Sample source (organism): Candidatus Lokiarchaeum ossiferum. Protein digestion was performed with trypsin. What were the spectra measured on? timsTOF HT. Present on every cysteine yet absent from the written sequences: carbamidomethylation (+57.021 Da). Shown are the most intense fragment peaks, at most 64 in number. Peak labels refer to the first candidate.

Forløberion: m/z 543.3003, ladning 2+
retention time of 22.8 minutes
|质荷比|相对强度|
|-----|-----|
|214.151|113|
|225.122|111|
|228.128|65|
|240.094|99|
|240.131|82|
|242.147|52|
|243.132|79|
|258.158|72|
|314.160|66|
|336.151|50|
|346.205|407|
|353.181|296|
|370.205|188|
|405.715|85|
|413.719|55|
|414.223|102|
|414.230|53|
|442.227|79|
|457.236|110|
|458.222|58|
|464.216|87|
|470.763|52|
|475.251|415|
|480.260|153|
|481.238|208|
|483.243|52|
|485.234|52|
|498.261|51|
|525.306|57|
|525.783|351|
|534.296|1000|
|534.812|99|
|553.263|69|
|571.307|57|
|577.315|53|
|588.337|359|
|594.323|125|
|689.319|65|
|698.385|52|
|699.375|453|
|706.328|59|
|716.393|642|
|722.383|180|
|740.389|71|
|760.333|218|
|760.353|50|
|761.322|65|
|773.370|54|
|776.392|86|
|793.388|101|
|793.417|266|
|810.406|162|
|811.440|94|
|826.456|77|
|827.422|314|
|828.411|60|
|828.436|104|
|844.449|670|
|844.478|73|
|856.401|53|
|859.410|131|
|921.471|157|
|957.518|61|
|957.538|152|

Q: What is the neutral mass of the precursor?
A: By the relation M = (m/z − 1.00728) × 2, M is 1084.586 Da.

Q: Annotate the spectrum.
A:
346.205: y3+ +AQK
475.251: y4+ +E
588.337: y5+ +L
716.393: y6+ +Q
844.449: y7+ +Q
957.538: y8+ +L
242.147: b2+ +QL
370.205: b3+ +Q
498.261: b4+ +Q
740.389: b6+ +LE
811.440: b7+ +A
457.236: y4-H2O+
458.222: y4-NH3+
571.307: y5-NH3+
698.385: y6-H2O+
699.375: y6-NH3+
826.456: y7-H2O+
827.422: y7-NH3+
413.719: y7-H2O++
414.223: y7-NH3++
470.763: y8-NH3++
225.122: b2-NH3+
353.181: b3-NH3+
480.260: b4-H2O+
481.238: b4-NH3+
594.323: b5-NH3+
722.383: b6-H2O+
793.417: b7-H2O+
921.471: b8-H2O+
214.151: a2+
534.296: parent-H2O++
243.132: internal-LE
442.227: internal-QLEA

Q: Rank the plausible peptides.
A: QLQQLEAQK [99%]

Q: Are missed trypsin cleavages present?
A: Missed cleavages: none.

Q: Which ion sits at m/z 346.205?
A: The ion at m/z 346.205 is y3+, corresponding to the last 3 residues (AQK), charge 1+.

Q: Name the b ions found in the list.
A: b2, b3, b4, b6 and b7.

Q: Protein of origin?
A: Prefoldin subunit beta (NEF87_003398, A0ABY6HUB8), residues 59 to 67.